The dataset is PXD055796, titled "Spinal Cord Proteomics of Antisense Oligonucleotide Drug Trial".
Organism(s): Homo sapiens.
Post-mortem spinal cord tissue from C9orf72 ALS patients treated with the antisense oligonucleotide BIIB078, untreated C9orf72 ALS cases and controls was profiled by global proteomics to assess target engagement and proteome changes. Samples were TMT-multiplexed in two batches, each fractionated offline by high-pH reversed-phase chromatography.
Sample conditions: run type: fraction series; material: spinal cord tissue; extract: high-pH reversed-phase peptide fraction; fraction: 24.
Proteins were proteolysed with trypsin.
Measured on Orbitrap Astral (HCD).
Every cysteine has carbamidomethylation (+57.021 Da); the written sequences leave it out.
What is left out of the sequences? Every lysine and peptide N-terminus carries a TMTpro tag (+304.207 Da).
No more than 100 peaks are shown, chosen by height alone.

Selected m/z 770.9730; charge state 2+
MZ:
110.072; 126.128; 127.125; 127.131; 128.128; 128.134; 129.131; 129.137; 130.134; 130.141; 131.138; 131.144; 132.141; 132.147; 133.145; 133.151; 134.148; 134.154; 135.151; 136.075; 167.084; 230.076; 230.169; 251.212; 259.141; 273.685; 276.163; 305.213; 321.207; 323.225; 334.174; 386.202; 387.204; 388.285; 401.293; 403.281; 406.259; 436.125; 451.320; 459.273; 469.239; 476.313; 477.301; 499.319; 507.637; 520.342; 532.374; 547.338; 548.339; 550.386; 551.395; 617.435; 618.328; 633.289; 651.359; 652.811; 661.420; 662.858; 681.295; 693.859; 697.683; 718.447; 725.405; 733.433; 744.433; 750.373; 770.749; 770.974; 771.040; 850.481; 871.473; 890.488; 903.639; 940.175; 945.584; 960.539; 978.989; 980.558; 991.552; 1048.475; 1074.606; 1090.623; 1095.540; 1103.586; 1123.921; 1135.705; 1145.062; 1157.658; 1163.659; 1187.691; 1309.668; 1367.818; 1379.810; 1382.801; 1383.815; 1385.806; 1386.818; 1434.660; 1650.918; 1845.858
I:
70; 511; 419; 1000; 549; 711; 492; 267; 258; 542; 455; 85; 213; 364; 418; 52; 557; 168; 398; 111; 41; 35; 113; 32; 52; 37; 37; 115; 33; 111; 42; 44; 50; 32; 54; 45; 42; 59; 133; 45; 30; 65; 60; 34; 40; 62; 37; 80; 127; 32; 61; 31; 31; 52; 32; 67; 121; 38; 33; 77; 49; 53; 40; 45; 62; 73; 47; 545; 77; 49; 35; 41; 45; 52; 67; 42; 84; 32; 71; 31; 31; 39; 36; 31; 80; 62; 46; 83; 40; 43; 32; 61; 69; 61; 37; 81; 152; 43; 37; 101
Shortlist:
#1 TAALGCLVK (confidence 99%)
PTMs: only the fixed ones
Chemical formula: C56[13C]14H123N13[15N]4O18S
Monoisotopic mass: 1539.9304 Da
Precursor mass error: +0.7 ppm
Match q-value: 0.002
Measured neutral mass: 1539.931 Da
Ions assigned:
126.128 → reporter
127.125 → reporter
127.131 → reporter
128.128 → reporter
128.134 → reporter
129.131 → reporter
129.137 → reporter
130.134 → reporter
130.141 → reporter
131.138 → reporter
131.144 → reporter
132.141 → reporter
132.147 → reporter
133.145 → reporter
133.151 → reporter
134.148 → reporter
134.154 → reporter
135.151 → reporter
305.213 → cleaved tag
406.259 → b1
451.320 → y1
477.301 → b2
520.342 → a3
532.374 → y2-H2O
548.339 → b3
550.386 → y2
661.420 → b4
718.447 → b5
770.974 → parent(2+)
991.552 → b7
1090.623 → b8
1135.705 → y8